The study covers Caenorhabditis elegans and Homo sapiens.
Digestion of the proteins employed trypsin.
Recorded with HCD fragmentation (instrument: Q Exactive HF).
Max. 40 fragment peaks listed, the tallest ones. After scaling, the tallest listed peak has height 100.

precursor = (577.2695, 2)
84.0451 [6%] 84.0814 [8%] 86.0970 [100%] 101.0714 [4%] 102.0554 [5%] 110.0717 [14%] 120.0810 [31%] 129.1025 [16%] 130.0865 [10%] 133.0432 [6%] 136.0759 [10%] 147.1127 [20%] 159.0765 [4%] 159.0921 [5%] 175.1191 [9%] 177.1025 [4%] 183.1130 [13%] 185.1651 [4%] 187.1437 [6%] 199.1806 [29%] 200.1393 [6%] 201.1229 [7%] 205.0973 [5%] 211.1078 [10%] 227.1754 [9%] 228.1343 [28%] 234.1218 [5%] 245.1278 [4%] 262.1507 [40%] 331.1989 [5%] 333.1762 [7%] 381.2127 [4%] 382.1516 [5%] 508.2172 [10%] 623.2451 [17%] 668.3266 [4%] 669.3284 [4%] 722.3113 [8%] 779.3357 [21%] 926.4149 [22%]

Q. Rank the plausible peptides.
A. LNFGVDMDSR
Posterior probability: 99%
Other contenders: none found

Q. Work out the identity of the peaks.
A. 86.0970 is imm L/I | 262.1507 is y2 | 120.0810 is imm F | 228.1343 is b2 | 779.3357 is y7 | 623.2451 is y5 | 508.2172 is y4 | 211.1078 is b2-NH3 | 175.1191 is y1 | 722.3113 is y6 | 200.1393 is a2 | 205.0973 is int. FG | 177.1025 is int. FG-CO | 245.1278 is y2-NH3

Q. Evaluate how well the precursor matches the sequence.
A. The theoretical value, m/z 577.2690, yields a relative error of +0.9 ppm.

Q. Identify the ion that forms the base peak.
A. The ion imm L/I accounts for m/z 86.0970: the immonium ion of leucine or isoleucine.

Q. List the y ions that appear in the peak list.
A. y1, y2, y4, y5, y6 and y7.

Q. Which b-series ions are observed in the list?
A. b2.